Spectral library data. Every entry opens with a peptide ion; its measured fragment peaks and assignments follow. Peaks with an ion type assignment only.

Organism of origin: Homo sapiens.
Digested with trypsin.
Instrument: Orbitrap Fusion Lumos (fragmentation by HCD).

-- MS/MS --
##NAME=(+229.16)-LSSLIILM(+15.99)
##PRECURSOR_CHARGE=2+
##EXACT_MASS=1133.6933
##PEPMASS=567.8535
   mass/charge     norm. int.            ion
       166.053             45             y1
       199.180              3      int LI-CO
       215.138             11       y2-CH4SO
       227.176              2         int LI
       230.169             12    cleaved tag
       279.137             31             y2
       315.260              3             a1
       343.255              8             b1
       430.287              3             b2
       517.318             17             b3
       535.856              2   prec-CH4SO++
       602.409             11             a4
       612.393              6         b4-H2O
       630.403             71             b4
       715.493              7             a5
       743.487            100             b5
       828.577              4             a6
       856.571             41             b6
       969.654              4             b7
Estimated probability: 0.99

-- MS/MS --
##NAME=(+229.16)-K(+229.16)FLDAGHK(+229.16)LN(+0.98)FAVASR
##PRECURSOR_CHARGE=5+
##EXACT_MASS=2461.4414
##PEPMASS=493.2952
   mass/charge     norm. int.            ion
       110.071             33          imm H
       120.081              7          imm F
       158.093             12         y1-NH3
       175.119             34             y1
       230.171             59    cleaved tag
       245.125              3         y2-NH3
       316.163              4         y3-NH3
       333.189             14             y3
       367.753              4           b2++
       409.915             15          b7+++
       424.294              5           b3++
       432.258             14             y4
       481.809             60           b4++
       503.296             20             y5
       517.327             19           b5++
       529.000             13          b8+++
       545.838            100           b6++
       566.695              5          b9+++
       586.376              9 int K(+229.16)LN(+0.98)
       605.037             11         b10+++
       614.367              3           b7++
       618.370             12           y9++
       650.363             43             y6
       654.061              5         b11+++
       765.389             21             y7
       878.475              7             y8
Estimated probability: 0.99

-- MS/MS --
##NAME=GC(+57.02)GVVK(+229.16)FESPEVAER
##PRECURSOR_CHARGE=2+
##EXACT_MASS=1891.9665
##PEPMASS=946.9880
   mass/charge     norm. int.            ion
       175.118             93             y1
       218.058             21             b2
       230.170             74    cleaved tag
       275.080             28             b3
       346.156             29             a4
       374.147             21             b4
       375.202             26             y3
       474.268             60             y4
       700.366             45             y6
       710.889             42          y10++
       760.414             61          y11++
       787.397             97             y7
       802.481             20             a6
       809.966             27          y12++
       830.474             68             b6
       838.465             53          y13++
       916.424             44             y8
      1063.510            100             y9
      1106.591             65             b8
      1193.626             41             b9
      1419.700             21            b11
      1420.760             44            y10
      1519.809             31            y11
Estimated probability: 0.99

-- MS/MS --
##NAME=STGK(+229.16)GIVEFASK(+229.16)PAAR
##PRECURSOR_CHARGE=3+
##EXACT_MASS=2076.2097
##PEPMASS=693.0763
   mass/charge     norm. int.            ion
       120.080             10          imm F
       175.117             64             y1
       230.169            100    cleaved tag
       397.218             21         y4-NH3
       414.245             74             y4
       465.283             13           y7++
       472.305             10 int GK(+229.16)G
       538.823             58           y8++
       575.370             13             a4
       603.357             30             b4
       630.380             36         y14+++
       652.877             26          y10++
       660.385             36             b5
       687.072             48    prec-H2O+++
       737.931             13          y12++
       745.475             16             a6
       773.472             41             b6
       823.483             10      b12-H2O++
       832.491             52          b12++
       841.502             13         y6-NH3
       858.532             31             y6
       872.540             23             b7
       916.532             17          b14++
       929.569             32             y7
      1001.579             33             b8
      1076.642             47             y8
      1148.655             12             b9
      1205.685             56             y9
      1304.749             44            y10
      1474.864             12            y12
Estimated probability: 0.99

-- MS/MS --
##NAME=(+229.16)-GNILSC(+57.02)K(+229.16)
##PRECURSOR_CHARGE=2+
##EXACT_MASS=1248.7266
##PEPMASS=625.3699
   mass/charge     norm. int.            ion
       230.170            100    cleaved tag
       287.192              9             b1
       373.240             13             a2
       376.276             34             y1
       401.235             32             b2
       486.324             33             a3
       514.318             31             b3
       536.305             20             y2
       599.407              4             a4
       616.856             19     prec-NH3++
       623.338             47             y3
       627.401             33             b4
       686.443              4             a5
       714.432             18             b5
       736.421             39             y4
       846.465              5             a6
       849.504             11             y5
       874.472              7             b6
       963.544             10             y6
Estimated probability: 0.99

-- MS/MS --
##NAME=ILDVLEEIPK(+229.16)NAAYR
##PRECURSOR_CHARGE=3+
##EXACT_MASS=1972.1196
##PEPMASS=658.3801
   mass/charge     norm. int.            ion
       136.075             11          imm Y
       158.092              7         y1-NH3
       175.119             34             y1
       187.107             20      int DV-CO
       199.180             54             a2
       201.123              6      int LD-CO
       215.103              9         int DV
       215.139             10      int LE-CO
       227.175             23             b2
       229.118              7         int LD
       230.170             64    cleaved tag
       243.134             15         int LE
       259.092              7         int EE
       328.187             18        int LDV
       342.203             51             b3
       372.177             16        int LEE
       413.277              9             a4
       441.272              7             b4
       457.229              7       int DVLE
       524.810             71           y7++
       581.351             40           y8++
       636.869              6       y9-H2O++
       645.872             36           y9++
       701.395             13      y10-H2O++
       710.395             67          y10++
       766.936            100          y11++
       816.469             39          y12++
       873.983             77          y13++
       891.491              7      b14-NH3++
       930.527             17          y14++
      1048.609             59             y7
      1161.698              9             y8
      1290.739              9             y9
Estimated probability: 0.99